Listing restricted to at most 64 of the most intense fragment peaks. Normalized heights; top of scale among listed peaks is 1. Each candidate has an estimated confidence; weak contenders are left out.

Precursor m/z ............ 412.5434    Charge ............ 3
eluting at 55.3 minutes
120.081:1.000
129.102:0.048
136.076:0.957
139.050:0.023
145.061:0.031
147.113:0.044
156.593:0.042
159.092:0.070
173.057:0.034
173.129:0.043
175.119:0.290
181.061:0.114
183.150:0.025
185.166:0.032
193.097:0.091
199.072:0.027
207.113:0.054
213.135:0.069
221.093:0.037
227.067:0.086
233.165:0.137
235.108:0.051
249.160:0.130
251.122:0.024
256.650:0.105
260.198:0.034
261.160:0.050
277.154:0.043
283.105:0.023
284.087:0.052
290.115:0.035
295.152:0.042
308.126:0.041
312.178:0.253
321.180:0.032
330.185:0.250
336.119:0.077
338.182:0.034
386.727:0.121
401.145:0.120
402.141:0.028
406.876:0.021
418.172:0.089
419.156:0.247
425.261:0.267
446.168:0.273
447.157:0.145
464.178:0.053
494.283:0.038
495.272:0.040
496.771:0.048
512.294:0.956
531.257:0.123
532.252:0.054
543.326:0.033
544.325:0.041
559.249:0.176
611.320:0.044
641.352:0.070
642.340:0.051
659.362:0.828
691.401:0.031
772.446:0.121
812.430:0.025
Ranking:
* QDGYIFSLHR (confidence 0.99)
Formula: C56H82N16O16; Explained intensity: 83%; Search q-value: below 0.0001; Measured neutral mass: 1234.608 Da; Residues whose order the peaks leave open: Q1-D2, G3-Y4
Peak identities: y1 (175.119) | y2 (312.178) | y2(2+) (156.593) | y3 (425.261) | y3(2+) (213.135) | y4 (512.294) | y4(2+) (256.650) | y5 (659.362) | y5(2+) (330.185) | y6 (772.446) | y6(2+) (386.727) | y8(2+) (496.771) | b4 (464.178) | b9(2+) (531.257) | y2-NH3 (295.152) | y4-H2O (494.283) | y4-NH3 (495.272) | y5-H2O (641.352) | y5-NH3 (642.340) | y5-H2O(2+) (321.180) | b2-NH3 (227.067) | b3-H2O (283.105) | b3-NH3 (284.087) | b4-H2O (446.168) | b5-H2O (559.249) | DG-CO internal (145.061) | DG internal (173.057) | GY-CO internal (193.097) | FS-CO internal (207.113) | GY internal (221.093) | IF-CO internal (233.165) | FS internal (235.108) | YI-CO internal (249.160) | IF internal (261.160) | YI internal (277.154) | DGY internal (336.119) | SLH internal (338.182) | imm F (120.081) | imm Y (136.076)

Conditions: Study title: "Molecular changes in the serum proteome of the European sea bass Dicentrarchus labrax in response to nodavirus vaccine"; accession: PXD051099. The material is from Dicentrarchus labrax. Experimental condition: material: blood serum. Proteolytic enzyme: trypsin. Mass spectrometer: Orbitrap Exploris 480.